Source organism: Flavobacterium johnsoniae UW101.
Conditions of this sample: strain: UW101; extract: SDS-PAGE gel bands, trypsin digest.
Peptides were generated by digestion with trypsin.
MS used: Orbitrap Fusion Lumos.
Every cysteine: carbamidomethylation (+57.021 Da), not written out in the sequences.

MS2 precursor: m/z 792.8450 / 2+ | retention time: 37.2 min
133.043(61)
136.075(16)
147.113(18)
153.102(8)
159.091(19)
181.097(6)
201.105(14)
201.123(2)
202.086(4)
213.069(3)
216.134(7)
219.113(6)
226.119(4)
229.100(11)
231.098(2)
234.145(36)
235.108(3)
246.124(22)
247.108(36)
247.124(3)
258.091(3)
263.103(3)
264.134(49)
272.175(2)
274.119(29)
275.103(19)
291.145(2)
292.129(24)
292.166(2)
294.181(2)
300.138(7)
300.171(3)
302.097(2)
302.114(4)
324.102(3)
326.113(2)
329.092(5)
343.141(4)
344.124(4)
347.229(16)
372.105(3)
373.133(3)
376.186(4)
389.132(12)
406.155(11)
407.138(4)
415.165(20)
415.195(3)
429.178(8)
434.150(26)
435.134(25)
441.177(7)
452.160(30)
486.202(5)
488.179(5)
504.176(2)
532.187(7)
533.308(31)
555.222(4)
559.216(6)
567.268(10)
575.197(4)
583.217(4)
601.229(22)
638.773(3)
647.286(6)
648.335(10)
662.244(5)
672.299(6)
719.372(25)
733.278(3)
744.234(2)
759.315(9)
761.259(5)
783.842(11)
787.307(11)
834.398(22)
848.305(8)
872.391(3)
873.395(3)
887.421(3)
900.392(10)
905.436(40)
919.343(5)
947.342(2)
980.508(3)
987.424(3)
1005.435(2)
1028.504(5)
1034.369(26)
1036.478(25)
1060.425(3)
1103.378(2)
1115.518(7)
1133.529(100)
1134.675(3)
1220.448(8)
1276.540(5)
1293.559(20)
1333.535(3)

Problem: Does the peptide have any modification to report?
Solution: No, nothing to report.

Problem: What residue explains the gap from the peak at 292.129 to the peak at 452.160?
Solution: It works out to 160.031, which fits cysteine (C) with carbamidomethylation (residue mass 160.031).

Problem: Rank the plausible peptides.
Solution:
#1 QYCPMADADWLSK 0.99

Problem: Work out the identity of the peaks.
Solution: 133.043 -> C(cam) immonium; 136.075 -> Y immonium; 147.113 -> y1; 159.091 -> W immonium; 201.105 -> PM-CO internal; 201.123 -> LS internal; 216.134 -> y2-H2O; 229.100 -> PM internal; 234.145 -> y2; 258.091 -> CP internal; 264.134 -> a2; 272.175 -> WL-CO internal; 274.119 -> b2-H2O; 275.103 -> b2-NH3; 292.129 -> b2; 300.138 -> PMA internal; 300.171 -> WL internal; 302.097 -> DAD internal; 302.114 -> DW internal; 324.102 -> YC internal; 347.229 -> y3; 373.133 -> ADAD internal; 389.132 -> CPM internal; 415.165 -> PMAD internal; 415.195 -> DWL internal; 434.150 -> b3-H2O; 435.134 -> b3-NH3; 452.160 -> b3; 486.202 -> PMADA internal; 488.179 -> DADW internal; 532.187 -> b4-NH3; 533.308 -> y4; 567.268 -> y10(2+); 601.229 -> PMADAD internal; 638.773 -> y11-NH3(2+); 647.286 -> y11(2+); 648.335 -> y5; 662.244 -> b5-H2O; 719.372 -> y6; 733.278 -> b6-H2O; 783.842 -> prec-H2O(2+); 834.398 -> y7; 848.305 -> b7-H2O; 887.421 -> y8-H2O; 905.436 -> y8; 919.343 -> b8-H2O; 1034.369 -> b9-H2O; 1036.478 -> y9; 1115.518 -> y10-H2O; 1133.529 -> y10; 1220.448 -> b10-H2O; 1276.540 -> y11-NH3; 1293.559 -> y11; 1333.535 -> b11-H2O

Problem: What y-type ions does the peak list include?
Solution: y1, y2, y3, y4, y5, y6, y7, y8, y9, y10 and y11.

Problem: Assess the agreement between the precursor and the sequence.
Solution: The calculated m/z comes out at 792.8447, for an error of +0.4 ppm.

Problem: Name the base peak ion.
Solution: Assignment for m/z 1133.529: y10, i.e. the last 10 residues (PMADADWLSK), charge 1+.

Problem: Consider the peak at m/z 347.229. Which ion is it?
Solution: The ion observed at m/z 347.229 is y3. It represents the last 3 residues (LSK), charge 1+.